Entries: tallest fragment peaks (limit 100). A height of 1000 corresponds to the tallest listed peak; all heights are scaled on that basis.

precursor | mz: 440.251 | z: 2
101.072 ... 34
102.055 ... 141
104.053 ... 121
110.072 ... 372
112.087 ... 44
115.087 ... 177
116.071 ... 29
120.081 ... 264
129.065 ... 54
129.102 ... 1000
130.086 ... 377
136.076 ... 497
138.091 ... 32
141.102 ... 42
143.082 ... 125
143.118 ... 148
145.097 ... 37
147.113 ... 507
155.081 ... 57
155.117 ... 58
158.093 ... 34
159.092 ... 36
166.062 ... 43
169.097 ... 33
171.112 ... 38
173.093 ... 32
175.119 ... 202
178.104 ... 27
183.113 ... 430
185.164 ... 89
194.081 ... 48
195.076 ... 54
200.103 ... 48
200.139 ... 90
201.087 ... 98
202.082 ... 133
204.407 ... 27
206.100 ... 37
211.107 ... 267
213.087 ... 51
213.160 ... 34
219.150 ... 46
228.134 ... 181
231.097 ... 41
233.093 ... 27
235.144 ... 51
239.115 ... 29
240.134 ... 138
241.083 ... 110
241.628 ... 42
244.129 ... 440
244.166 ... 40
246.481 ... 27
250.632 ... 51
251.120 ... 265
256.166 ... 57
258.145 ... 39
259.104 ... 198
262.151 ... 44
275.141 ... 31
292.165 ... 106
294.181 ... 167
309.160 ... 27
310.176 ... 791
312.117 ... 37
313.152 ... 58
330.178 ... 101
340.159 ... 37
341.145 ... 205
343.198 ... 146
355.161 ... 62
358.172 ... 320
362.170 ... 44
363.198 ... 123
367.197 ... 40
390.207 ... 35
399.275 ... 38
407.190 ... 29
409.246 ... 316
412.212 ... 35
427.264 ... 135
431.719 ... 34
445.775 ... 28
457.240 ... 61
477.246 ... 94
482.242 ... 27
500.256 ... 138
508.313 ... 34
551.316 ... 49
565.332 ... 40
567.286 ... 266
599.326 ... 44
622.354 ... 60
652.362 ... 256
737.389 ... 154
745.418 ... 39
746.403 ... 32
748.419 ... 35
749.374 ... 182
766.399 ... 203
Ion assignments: 129.102 -> y1-H2O, 130.086 -> y1-NH3, 136.076 -> Imm-Y, 147.113 -> y1, 200.139 -> a2, 211.107 -> b2-NH3, 228.134 -> b2, 244.129 -> internal-SGV, 256.166 -> internal-GVV, 259.104 -> internal-NSG, 292.165 -> y2-H2O, 310.176 -> y2, 343.198 -> internal-SGVV, 355.161 -> b4-NH3, 358.172 -> internal-NSGV, 409.246 -> y3, 508.313 -> y4, 565.332 -> y5, 652.362 -> y6, 749.374 -> y7-NH3, 766.399 -> y7
Suggested sequence: LNSGVVYK [firm]
Mods: none
Bond coverage: 7 of 7
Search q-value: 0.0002
Residues whose order the peaks leave open: none

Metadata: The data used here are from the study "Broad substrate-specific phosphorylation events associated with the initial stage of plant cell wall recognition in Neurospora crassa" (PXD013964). The specimen is from Neurospora crassa. Sample details: strain: FGSC 2489; genotype: wild type; medium: Vogel's salts, pre-grown on 2% sucrose; treatment: glucomannodextrins; dose: 2 mM; time: 2 minute. The proteins had been digested by trypsin. Data were collected on Q Exactive.